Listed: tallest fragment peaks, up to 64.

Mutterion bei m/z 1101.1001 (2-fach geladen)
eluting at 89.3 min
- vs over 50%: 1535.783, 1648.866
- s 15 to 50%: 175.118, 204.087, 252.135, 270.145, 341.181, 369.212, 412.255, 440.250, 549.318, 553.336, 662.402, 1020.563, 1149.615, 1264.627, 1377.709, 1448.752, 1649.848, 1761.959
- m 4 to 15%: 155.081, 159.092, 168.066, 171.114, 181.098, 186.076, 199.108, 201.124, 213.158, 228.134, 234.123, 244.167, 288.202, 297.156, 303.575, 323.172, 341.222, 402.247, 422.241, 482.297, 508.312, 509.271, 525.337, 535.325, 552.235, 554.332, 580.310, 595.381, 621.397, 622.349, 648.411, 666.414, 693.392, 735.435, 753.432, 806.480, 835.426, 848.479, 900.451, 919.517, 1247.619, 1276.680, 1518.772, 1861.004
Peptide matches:
- APTAVLLSALDETAWLFNLR, very high
PTMs: none
Molecular formula: C102H161N25O29
Monoisotopic mass: 2200.1892 Da
Precursor error: -1.6 ppm
Explained intensity: 82%
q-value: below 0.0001
Protein: Xaa-Pro aminopeptidase 2 (XPNPEP2, E1B735)
Peaks accounted for: 159.092 = imm(W), 171.114 = AV internal, 175.118 = y1, 181.098 = PT-H2O internal, 199.108 = PT internal, 201.124 = LS internal, 213.158 = VL internal, 228.134 = NL internal, 252.135 = b3-H2O, 270.145 = b3, 288.202 = y2, 323.172 = b4-H2O, 341.181 = b4, 369.212 = PTAV internal, 402.247 = y3, 412.255 = a5, 422.241 = b5-H2O, 440.250 = b5, 482.297 = PTAVL internal, 525.337 = a6, 535.325 = b6-H2O, 549.318 = y4, 553.336 = b6, 595.381 = PTAVLL internal, 648.411 = b7-H2O, 662.402 = y5, 666.414 = b7, 735.435 = b8-H2O, 806.480 = b9-H2O, 848.479 = y6, 919.517 = y7, 1020.563 = y8, 1149.615 = y9, 1247.619 = y10-NH3, 1264.627 = y10, 1377.709 = y11, 1448.752 = y12, 1518.772 = y13-NH3, 1535.783 = y13, 1648.866 = y14, 1761.959 = y15, 1861.004 = y16

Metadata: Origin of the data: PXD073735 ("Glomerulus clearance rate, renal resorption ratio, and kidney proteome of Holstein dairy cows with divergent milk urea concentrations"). The sample is from Bos taurus. Sample conditions: strain: German Holstein; material: kidney cortex and medulla; medium: total mixed ration, 15% crude protein. The proteins were cleaved with trypsin. The mass spectrometer used for acquisition was Q Exactive HF.